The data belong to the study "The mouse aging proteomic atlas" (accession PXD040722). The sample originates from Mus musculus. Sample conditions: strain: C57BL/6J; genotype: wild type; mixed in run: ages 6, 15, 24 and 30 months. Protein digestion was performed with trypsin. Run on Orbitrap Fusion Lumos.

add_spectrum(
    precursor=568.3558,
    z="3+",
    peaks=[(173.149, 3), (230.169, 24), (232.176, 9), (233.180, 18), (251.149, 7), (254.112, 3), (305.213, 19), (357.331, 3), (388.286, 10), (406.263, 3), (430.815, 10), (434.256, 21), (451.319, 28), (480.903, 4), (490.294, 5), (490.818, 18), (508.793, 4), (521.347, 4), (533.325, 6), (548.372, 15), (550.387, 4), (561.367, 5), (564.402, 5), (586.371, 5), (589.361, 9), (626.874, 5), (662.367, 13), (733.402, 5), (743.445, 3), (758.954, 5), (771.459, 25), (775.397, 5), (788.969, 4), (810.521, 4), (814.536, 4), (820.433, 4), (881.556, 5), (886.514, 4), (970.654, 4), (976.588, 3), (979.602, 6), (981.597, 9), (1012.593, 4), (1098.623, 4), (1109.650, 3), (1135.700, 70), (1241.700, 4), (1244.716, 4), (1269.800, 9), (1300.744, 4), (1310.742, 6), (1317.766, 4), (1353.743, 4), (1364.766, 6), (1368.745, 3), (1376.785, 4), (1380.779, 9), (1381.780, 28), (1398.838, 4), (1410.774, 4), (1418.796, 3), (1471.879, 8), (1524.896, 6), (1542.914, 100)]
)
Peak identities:
y(1) +K[TMTpro]	451.319
y(3) +SK[TMTpro]	970.654
y(4)++ +A	521.347
y(6) +VE	1269.800
b(1) +[TMTpro]-E	434.256
b(2) +V	533.325
b(3) +E	662.367
b(4) +A	733.402
b(5) +S	820.433
b(6)++ +K[TMTpro]	626.874
a(1)	406.263
whole tag	305.213
Possible peptides:
1. [TMTpro]-EVEASK[TMTpro]K[TMTpro], 98%
Mods: a TMTpro tag on the N-terminus, a TMTpro tag on K6 and a TMTpro tag on K7
Calculated monoisotopic mass: 1702.0447 Da
Matched intensity: 19%
Protein match: Protein kinase C and casein kinase II substrate protein 3 (Pacsin3, Q99JB8)
Location: 149-155
Organism: Mus musculus
Residues the ladder does not order: none